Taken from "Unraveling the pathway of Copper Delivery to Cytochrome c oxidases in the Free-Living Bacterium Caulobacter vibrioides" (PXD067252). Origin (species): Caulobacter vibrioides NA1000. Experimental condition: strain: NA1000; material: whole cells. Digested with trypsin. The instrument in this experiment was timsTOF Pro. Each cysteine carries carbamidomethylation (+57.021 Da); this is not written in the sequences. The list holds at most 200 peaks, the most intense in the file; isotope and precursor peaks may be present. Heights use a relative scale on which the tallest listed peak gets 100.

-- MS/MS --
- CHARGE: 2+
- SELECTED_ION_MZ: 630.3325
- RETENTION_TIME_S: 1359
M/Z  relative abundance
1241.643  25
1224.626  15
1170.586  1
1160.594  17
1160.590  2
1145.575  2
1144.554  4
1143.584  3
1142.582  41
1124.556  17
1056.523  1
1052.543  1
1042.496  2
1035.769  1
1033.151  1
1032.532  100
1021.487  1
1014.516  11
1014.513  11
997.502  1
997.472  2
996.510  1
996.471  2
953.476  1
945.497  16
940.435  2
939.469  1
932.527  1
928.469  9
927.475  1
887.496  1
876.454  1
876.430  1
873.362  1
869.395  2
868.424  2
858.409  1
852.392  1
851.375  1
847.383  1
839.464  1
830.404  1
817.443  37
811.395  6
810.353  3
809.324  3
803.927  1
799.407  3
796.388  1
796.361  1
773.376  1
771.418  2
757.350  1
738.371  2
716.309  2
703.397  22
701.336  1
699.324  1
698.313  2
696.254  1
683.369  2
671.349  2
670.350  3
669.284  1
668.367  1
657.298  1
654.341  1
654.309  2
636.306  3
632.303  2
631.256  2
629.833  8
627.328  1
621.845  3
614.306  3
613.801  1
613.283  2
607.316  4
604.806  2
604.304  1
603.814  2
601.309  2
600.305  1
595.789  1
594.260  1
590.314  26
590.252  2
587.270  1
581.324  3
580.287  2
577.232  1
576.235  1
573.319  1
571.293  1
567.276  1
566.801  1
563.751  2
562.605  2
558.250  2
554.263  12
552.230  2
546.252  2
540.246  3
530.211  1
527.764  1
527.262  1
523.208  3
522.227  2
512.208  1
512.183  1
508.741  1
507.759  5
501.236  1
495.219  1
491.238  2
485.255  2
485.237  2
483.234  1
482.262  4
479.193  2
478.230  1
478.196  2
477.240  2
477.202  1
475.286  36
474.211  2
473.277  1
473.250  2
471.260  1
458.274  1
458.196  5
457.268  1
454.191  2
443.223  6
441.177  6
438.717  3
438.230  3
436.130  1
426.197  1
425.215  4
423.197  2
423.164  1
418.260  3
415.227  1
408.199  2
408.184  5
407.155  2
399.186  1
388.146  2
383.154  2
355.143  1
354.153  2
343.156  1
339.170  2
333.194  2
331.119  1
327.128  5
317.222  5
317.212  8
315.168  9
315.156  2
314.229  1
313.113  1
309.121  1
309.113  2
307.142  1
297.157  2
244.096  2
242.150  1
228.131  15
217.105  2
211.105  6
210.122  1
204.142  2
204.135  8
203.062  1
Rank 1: VQSQNLDGTLGK, probability 99%
Modifications: none
Elemental formula: C52H90N16O20
Precursor error: -1.0 ppm
Bonds covered: 10 of 11
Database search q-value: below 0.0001
Protein match: Glucose / sorbosone dehydrogenase (CCNA_01575, A0A0H3C7S1)
Species: Caulobacter vibrioides
Neutral mass: 1258.650 Da
Explained peaks:
204.135 → y2
317.222 → y3
418.260 → y4
475.286 → y5
590.314 → y6
703.397 → y7
817.443 → y8
945.497 → y9
473.250 → y9 2+
1032.532 → y10
1160.590 → y11
228.131 → b2
315.168 → b3
443.223 → b4
670.350 → b6
1056.523 → b10
457.268 → y5-H2O
927.475 → y9-H2O
928.469 → y9-NH3
1014.516 → y10-H2O
507.759 → y10-H2O 2+
1142.582 → y11-H2O
210.122 → b2-H2O
211.105 → b2-NH3
297.157 → b3-H2O
425.215 → b4-H2O
426.197 → b4-NH3
540.246 → b5-NH3
415.227 → a4
458.196 → internal-QSQN
671.349 → b6 iso1
1143.584 → y11-H2O iso1